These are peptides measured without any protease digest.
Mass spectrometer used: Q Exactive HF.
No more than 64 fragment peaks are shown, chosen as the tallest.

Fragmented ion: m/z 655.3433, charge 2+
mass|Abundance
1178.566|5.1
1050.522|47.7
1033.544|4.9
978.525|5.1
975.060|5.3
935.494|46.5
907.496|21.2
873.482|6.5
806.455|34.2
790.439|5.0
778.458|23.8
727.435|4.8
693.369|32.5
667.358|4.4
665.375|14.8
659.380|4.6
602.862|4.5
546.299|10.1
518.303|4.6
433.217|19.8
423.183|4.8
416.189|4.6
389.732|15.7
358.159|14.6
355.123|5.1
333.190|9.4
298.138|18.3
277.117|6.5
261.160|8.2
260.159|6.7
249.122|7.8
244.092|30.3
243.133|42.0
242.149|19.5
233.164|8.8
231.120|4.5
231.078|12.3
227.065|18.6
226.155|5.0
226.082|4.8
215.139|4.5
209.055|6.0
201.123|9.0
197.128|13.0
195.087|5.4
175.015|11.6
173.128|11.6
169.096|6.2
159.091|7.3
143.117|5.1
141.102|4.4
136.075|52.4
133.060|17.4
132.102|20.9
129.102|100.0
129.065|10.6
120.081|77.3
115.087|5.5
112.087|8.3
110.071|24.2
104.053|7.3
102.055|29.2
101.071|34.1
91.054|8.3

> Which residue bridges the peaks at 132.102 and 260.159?
With a residue mass of 128.059, glutamine (Q) matches the gap of 128.057.

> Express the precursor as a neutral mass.
Neutral mass = 2 × (m/z − 1.00728) = 1308.672 Da.

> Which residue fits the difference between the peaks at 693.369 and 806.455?
Here the gap is 113.086, a match for leucine or isoleucine (L/I) with its residue mass of 113.084.

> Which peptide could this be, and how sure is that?
FERLFLEDQL (confident)

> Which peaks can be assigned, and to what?
101.07 = immonium Q | 102.06 = immonium E | 112.09 = immonium R-NH3 | 120.08 = immonium F | 132.10 = y1 | 242.15 = y2-H2O | 243.13 = y2-NH3 | 249.12 = a2 | 260.16 = y2 | 277.12 = b2 | 358.16 = y3-NH3 | 416.19 = b3-NH3 | 433.22 = b3 | 518.30 = a4 | 546.30 = b4 | 665.38 = a5 | 693.37 = b5 | 778.46 = a6 | 806.46 = b6 | 907.50 = a7 | 935.49 = b7 | 1050.52 = b8

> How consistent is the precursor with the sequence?
Calculation gives m/z 655.3430, hence an error of +0.5 ppm.

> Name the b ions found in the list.
b2, b3, b4, b5, b6, b7 and b8.

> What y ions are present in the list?
y1 and y2.

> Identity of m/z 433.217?
m/z 433.217 is due to b3, that is, the first 3 residues (FER), charge 1+.